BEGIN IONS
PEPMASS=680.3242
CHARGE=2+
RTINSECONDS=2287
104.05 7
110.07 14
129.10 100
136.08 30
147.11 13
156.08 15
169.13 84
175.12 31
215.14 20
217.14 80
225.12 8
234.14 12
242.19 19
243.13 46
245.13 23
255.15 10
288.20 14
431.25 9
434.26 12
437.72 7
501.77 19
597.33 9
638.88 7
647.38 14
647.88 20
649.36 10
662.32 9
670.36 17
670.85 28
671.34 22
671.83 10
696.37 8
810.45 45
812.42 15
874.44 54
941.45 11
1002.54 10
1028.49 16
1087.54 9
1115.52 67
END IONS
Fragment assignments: {"104.05": "imm M", "129.10": "y1-H2O", "136.08": "imm Y", "147.11": "y1", "217.14": "a2", "234.14": "y2", "245.13": "b2", "434.26": "y4", "597.33": "y5", "941.45": "y8", "1028.49": "y9", "1115.52": "y10"}
Match: LMSSENTYSLSK, 99%
Modified residues: none
Theoretical neutral mass: 1358.6388 Da
Intensity explained: 40%
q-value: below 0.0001
Protein: Glutamate decarboxylase (A0A7M7J4X6)
Species: Nasonia vitripennis
Precursor neutral mass: 1358.634 Da

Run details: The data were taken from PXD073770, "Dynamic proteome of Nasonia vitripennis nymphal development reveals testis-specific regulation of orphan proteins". Sample: Nasonia vitripennis. Proteolysis: trypsin. The peptides were measured on Q Exactive HF.